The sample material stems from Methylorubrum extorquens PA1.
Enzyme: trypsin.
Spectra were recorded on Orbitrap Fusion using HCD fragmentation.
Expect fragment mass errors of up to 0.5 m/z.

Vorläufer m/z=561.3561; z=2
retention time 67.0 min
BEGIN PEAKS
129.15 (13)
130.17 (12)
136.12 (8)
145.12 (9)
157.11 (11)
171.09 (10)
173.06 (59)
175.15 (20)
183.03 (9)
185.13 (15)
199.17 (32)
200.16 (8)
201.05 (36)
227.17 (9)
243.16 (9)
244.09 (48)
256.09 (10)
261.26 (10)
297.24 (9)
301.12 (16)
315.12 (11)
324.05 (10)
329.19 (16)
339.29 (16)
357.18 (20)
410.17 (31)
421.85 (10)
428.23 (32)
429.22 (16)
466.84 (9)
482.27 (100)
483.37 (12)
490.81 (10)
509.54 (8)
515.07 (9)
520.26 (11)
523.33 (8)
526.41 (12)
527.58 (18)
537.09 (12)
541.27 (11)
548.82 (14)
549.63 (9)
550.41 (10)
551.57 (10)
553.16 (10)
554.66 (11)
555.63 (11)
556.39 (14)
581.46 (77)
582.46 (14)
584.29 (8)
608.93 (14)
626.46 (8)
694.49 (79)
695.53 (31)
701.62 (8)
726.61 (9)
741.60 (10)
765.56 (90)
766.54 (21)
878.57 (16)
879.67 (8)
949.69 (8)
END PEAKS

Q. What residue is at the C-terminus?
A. Arginine, i.e. R.

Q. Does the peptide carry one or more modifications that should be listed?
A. Negative.

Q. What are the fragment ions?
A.
- a_2, 145.12
- y_1-H2O, 157.11
- b_2, 173.06
- y_1, 175.15
- b_3, 244.09
- a_4, 329.19
- b_4, 357.18
- b_5-H2O, 410.17
- b_5, 428.23
- y_4, 482.27
- y_4 13C, 483.37
- b_6-H2O, 523.33
- b_6, 541.27
- y_5, 581.46
- y_5 13C, 582.46
- y_6, 694.49
- y_6 13C, 695.53
- y_7, 765.56
- y_7 13C, 766.54
- y_8, 878.57
- y_8 13C, 879.67
- y_9, 949.69

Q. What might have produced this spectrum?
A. TAALAIVPPLR
Confidence: very strong

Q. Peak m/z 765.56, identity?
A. That's y_7 at m/z 765.56, in other words the last 7 residues (AIVPPLR), charge 1+.

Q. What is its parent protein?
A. Serine acetyltransferase (Mchl_1336, B7KR14), residues 2 to 12.